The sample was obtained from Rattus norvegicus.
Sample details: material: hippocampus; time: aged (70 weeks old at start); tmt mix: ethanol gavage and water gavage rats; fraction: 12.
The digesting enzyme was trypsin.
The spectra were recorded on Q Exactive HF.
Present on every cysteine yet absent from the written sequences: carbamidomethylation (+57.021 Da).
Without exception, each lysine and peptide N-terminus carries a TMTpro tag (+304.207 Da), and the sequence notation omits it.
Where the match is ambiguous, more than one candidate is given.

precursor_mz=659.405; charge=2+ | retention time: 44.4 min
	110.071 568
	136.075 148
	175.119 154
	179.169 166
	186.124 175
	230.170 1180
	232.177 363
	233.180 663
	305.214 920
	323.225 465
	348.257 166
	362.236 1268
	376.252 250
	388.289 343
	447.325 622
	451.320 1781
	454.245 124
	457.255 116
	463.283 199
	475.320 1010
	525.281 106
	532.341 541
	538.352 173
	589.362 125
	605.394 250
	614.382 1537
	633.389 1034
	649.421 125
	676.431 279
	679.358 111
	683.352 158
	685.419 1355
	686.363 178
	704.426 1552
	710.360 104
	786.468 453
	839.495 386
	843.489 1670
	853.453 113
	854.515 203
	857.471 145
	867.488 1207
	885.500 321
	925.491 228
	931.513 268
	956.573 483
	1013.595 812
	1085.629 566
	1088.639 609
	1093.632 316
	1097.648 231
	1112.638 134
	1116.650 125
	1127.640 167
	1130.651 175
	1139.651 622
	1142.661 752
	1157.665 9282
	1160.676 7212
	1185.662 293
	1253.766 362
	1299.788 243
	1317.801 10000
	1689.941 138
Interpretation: GIGTAYK - confident
Chemical formula: C48[13C]14H102N10[15N]4O16; Bonds covered: 6 of 6; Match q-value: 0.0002; Source protein: Serine/threonine-protein kinase MRCK beta (Cdc42bpb, Q7TT49); Protein positions: 1094-1100; Protein's organism: Rattus norvegicus; Neutral mass: 1316.795 Da; Order taken from the database: none
Labelled peaks:
m/z 1317.801: precursor
m/z 451.320: y1
m/z 843.489: y5
m/z 704.426: b5
m/z 614.382: y2
m/z 685.419: y3
m/z 362.236: b1
m/z 867.488: b6
m/z 633.389: b4
m/z 475.320: b2
m/z 305.214: intact tag
m/z 447.325: a2
m/z 532.341: b3
m/z 956.573: y6
m/z 786.468: y4
m/z 839.495: a6
m/z 676.431: a5
m/z 605.394: a4
m/z 136.075: Y immonium